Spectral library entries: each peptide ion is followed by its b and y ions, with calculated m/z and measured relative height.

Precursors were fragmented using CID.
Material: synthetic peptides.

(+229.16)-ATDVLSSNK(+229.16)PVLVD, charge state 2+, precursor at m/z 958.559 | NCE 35
301.207(20) "b1"
402.255(20) "b2"
517.282(340) "b3"
542.318(40) "y5"
616.350(100) "b4"
687.903(320) "b9^2"
729.434(110) "b5"
736.430(60) "b10^2"
757.935(20) "y12^2"
785.964(330) "b11^2"
808.459(10) "y13^2"
816.466(60) "b6"
842.506(999) "b12^2"
892.040(749) "b13^2"
899.576(60) "y6"
903.498(40) "b7"
1013.619(30) "y7"
1017.541(50) "b8"
1100.651(60) "y8"
1187.683(110) "y9"
1300.767(60) "y10"
1374.799(80) "b9"
1399.836(140) "y11"
1514.863(20) "y12"
1615.910(10) "y13"

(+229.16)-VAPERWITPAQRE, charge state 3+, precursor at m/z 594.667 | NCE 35
300.659(69) "y5^2"
329.239(207) "b1"
391.740(620) "b5^2"
400.276(379) "b2"
432.220(34) "y3"
484.779(172) "b6^2"
497.328(69) "b3"
503.257(69) "y4"
541.321(241) "b7^2"
578.815(999) "y9^2"
600.310(310) "y5"
626.371(689) "b4"
640.372(34) "b9^2"
643.336(103) "y10^2"
675.890(448) "b10^2"
691.862(207) "y11^2"
701.358(551) "y6"
727.381(620) "y12^2"
739.919(758) "b11^2"
814.442(827) "y7"
1000.521(448) "y8"
1182.683(34) "b8"

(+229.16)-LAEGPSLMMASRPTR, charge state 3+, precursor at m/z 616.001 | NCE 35
175.119(62) "y1"
308.680(62) "y5^2"
343.254(468) "b1"
344.198(125) "y6^2"
373.219(312) "y3"
414.291(187) "b2"
475.239(125) "y8^2"
529.320(125) "y4"
531.781(94) "y9^2"
543.334(624) "b3"
575.297(125) "y10^2"
600.355(937) "b4"
623.823(31) "y11^2"
652.334(718) "y12^2"
687.390(219) "y6"
697.408(62) "b5"
716.855(343) "y13^2"
737.391(562) "b12^2"
752.374(999) "y14^2"
784.440(375) "b6"
785.918(187) "b13^2"
818.430(94) "y7"
836.442(687) "b14^2"
897.524(406) "b7"
949.471(62) "y8"
1028.565(219) "b8"

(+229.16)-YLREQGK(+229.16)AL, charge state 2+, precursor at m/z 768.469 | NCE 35
393.234(120) "b1"
437.763(10) "y6^2"
506.318(80) "b2"
515.814(40) "y7^2"
560.397(50) "y3"
572.356(90) "y8^2"
617.418(160) "y4"
662.419(180) "b3"
667.403(759) "b7^2"
702.922(999) "b8^2"
745.477(320) "y5"
791.461(150) "b4"
874.520(190) "y6"
919.520(80) "b5"
976.541(50) "b6"
1030.621(60) "y7"
1143.705(50) "y8"

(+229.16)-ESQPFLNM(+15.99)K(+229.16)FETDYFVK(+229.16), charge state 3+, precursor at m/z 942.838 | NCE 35
359.213(100) "b1"
376.276(260) "y1"
446.245(100) "b2"
475.344(120) "y2"
574.303(360) "b3"
622.413(120) "y3"
671.356(40) "b4"
775.426(70) "b9^2"
785.476(999) "y4"
817.963(100) "y9^2"
818.425(150) "b5"
848.960(130) "b10^2"
891.481(140) "y10^2"
900.503(170) "y5"
913.482(220) "b11^2"
931.509(110) "b6"
948.503(20) "y11^2"
964.005(40) "b12^2"
1001.551(250) "y6"
1005.045(80) "y12^2"
1021.519(649) "b13^2"
1045.552(90) "b7"
1078.579(30) "y13^2"
1103.051(70) "b14^2"
1127.105(639) "y14^2"
1130.593(150) "y7"
1176.585(210) "b15^2"
1191.134(80) "y15^2"
1192.587(20) "b8"
1226.119(180) "b16^2"
1234.650(150) "y16^2"
1277.661(110) "y8"
1634.919(20) "y9"

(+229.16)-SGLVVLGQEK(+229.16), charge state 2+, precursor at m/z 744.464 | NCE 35
317.202(40) "b1"
374.224(170) "b2"
376.276(310) "y1"
487.308(599) "b3"
505.318(200) "y2"
557.855(110) "y8^2"
586.376(799) "b4"
633.377(130) "y3"
685.445(919) "b5"
690.398(999) "y4"
798.529(450) "b6"
803.482(779) "y5"
855.550(120) "b7"
902.551(639) "y6"
983.609(150) "b8"
1001.619(400) "y7"
1112.651(170) "b9"
1114.703(60) "y8"
1171.725(140) "y9"

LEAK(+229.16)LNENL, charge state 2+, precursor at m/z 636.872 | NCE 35
243.134(81) "b2"
246.145(108) "y2"
314.171(40) "b3"
375.187(54) "y3"
392.760(27) "b5^2"
449.782(67) "b6^2"
480.290(27) "y6^2"
489.230(162) "y4"
514.303(310) "b7^2"
515.808(283) "y7^2"
571.324(999) "b8^2"
580.330(486) "y8^2"
602.314(175) "y5"
671.429(351) "b4"
784.513(351) "b5"
898.556(257) "b6"
959.572(95) "y6"
1027.599(378) "b7"
1030.609(95) "y7"

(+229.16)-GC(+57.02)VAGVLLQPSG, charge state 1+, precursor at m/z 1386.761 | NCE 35
447.222(50) "b2"
546.291(110) "b3"
617.328(200) "b4"
674.349(320) "b5"
773.418(749) "b6"
886.502(859) "b7"
999.586(999) "b8"
1127.644(519) "b9"
1224.697(20) "b10"
1311.729(80) "b11"

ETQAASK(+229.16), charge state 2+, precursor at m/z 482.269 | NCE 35
231.098(320) "b2"
303.195(30) "y4^2"
359.156(40) "b3"
367.224(300) "y5^2"
376.276(859) "y1"
417.748(30) "y6^2"
430.193(110) "b4"
463.308(999) "y2"
501.230(140) "b5"
534.345(180) "y3"
588.262(220) "b6"
605.382(130) "y4"
733.441(280) "y5"

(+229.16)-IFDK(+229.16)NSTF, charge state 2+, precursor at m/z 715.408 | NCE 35
343.254(230) "b1"
468.209(10) "y4"
481.807(80) "b4^2"
490.323(150) "b2"
538.829(140) "b5^2"
582.345(170) "b6^2"
605.350(999) "b3"
632.869(420) "b7^2"
825.467(869) "y5"
940.494(130) "y6"
962.608(20) "b4"
1087.562(350) "y7"

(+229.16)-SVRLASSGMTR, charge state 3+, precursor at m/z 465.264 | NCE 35
175.119(280) "y1"
276.167(60) "y2"
286.690(480) "b3^2"
317.202(80) "b1"
319.650(20) "y6^2"
343.232(80) "b4^2"
355.169(20) "y7^2"
378.750(100) "b5^2"
407.207(120) "y3"
411.711(30) "y8^2"
416.271(240) "b2"
422.266(130) "b6^2"
489.761(30) "y9^2"
494.293(490) "b8^2"
539.295(90) "y10^2"
551.261(420) "y5"
559.813(829) "b9^2"
572.372(50) "b3"
610.337(999) "b10^2"
638.293(589) "y6"
709.330(260) "y7"
756.493(20) "b5"
822.414(240) "y8"
987.578(50) "b8"
1118.619(40) "b9"

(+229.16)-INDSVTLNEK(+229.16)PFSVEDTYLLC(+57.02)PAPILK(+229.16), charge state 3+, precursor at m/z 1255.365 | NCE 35
376.276(70) "y1"
457.297(30) "b2"
489.360(120) "y2"
514.312(10) "y7^2"
572.324(340) "b3"
602.444(20) "y3"
659.356(70) "b4"
699.497(490) "y4"
758.425(80) "b5"
759.452(20) "y11^2"
770.534(80) "y5"
786.953(250) "b10^2"
835.480(20) "b11^2"
859.472(60) "b6"
867.586(809) "y6"
909.014(90) "b12^2"
952.530(60) "b13^2"
972.556(70) "b7"
1002.064(120) "b14^2"
1027.617(500) "y7"
1066.586(220) "b15^2"
1086.599(60) "b8"
1124.099(999) "b16^2"
1140.701(290) "y8"
1174.623(110) "b17^2"
1215.642(140) "b9"
1256.155(70) "b18^2"
1275.226(90) "y18^2"
1312.697(799) "b19^2"
1339.748(10) "y19^2"
1369.239(769) "b20^2"
1396.769(80) "y20^2"
1416.849(80) "y10"
1449.254(649) "b21^2"
1453.311(40) "y21^2"
1497.780(10) "b22^2"
1503.835(70) "y22^2"
1517.896(210) "y11"
1533.299(180) "b23^2"
1553.369(20) "y23^2"
1572.900(160) "b10"
1596.885(260) "y24^2"
1632.923(50) "y12"
1638.367(40) "b25^2"
1654.399(20) "y25^2"
1694.909(40) "b26^2"
1711.420(20) "y26^2"
1761.966(50) "y13"
1817.021(20) "b12"
1861.034(10) "y14"
1948.066(20) "y15"

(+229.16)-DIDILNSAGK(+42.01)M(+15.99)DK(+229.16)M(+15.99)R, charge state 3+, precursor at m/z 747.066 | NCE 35
340.210(639) "y3^2"
345.197(160) "b1"
397.723(30) "y4^2"
458.281(100) "b2"
471.241(10) "y5^2"
556.294(70) "y6^2"
573.308(999) "b3"
584.804(60) "y7^2"
620.323(40) "y8^2"
649.861(20) "b10^2"
663.839(80) "y9^2"
679.412(70) "y3"
686.392(240) "b4"
720.860(599) "y10^2"
723.379(10) "b11^2"
777.402(90) "y11^2"
780.892(10) "b12^2"
794.439(50) "y4"
799.476(210) "b5"
833.945(889) "y12^2"
891.458(120) "y13^2"
913.519(170) "b6"
941.475(120) "y5"
948.000(190) "y14^2"
959.521(110) "b13^2"
1000.551(320) "b7"
1033.039(170) "b14^2"
1071.588(90) "b8"
1111.580(10) "y6"
1128.610(60) "b9"
1168.602(30) "y7"
1239.639(10) "y8"
1298.715(40) "b10"
1445.751(20) "b11"
1560.778(240) "b12"

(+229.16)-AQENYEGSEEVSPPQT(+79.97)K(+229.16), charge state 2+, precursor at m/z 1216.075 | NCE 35
376.276(120) "y1"
429.266(20) "b2"
558.308(70) "b3"
672.351(60) "b4"
685.348(30) "y3"
782.401(340) "y4"
835.415(100) "b5"
879.454(490) "y5"
880.403(100) "y13^2"
937.425(10) "y14^2"
964.457(300) "b6"
966.486(130) "y6"
1021.479(50) "b7"
1065.554(60) "y7"
1108.511(80) "b8"
1194.597(10) "y8"
1237.553(140) "b9"
1366.596(240) "b10"
1410.672(20) "y10"
1465.664(490) "b11"
1467.693(70) "y11"
1552.696(999) "b12"
1649.749(20) "b13"
1759.799(10) "y13"
1873.842(10) "y14"
1874.861(80) "b15"